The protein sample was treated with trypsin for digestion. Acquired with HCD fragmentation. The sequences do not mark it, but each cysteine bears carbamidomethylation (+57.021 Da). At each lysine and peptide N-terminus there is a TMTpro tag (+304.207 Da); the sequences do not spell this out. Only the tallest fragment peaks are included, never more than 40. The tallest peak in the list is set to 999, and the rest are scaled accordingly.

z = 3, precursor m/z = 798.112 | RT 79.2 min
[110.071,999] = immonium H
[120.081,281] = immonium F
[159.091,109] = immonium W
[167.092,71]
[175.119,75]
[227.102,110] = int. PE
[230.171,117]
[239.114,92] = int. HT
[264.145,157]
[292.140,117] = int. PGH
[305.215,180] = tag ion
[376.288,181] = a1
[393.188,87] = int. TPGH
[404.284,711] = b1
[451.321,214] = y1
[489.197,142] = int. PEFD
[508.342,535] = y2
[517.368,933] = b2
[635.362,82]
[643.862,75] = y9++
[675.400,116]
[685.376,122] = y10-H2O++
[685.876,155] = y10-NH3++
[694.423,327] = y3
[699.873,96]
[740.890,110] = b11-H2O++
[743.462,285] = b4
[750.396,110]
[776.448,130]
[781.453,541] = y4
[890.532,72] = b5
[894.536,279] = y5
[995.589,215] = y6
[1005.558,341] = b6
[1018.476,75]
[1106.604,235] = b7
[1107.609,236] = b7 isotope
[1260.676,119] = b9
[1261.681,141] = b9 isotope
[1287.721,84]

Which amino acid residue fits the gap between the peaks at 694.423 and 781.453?
Here the gap is 87.030, a match for serine (S) with its residue mass of 87.032.

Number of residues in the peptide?
It contains 16 residues.

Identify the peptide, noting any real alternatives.
VLPEFDTPGHTLSWGK
Est. probability: 99%

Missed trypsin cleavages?
Count: 0.

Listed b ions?
b1, b2, b4, b5, b6, b7 and b9.

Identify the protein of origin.
Beta-hexosaminidase subunit beta (HEXB, P07686), residues 285 to 300.

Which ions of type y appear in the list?
y1, y2, y3, y4, y5, y6 and y9.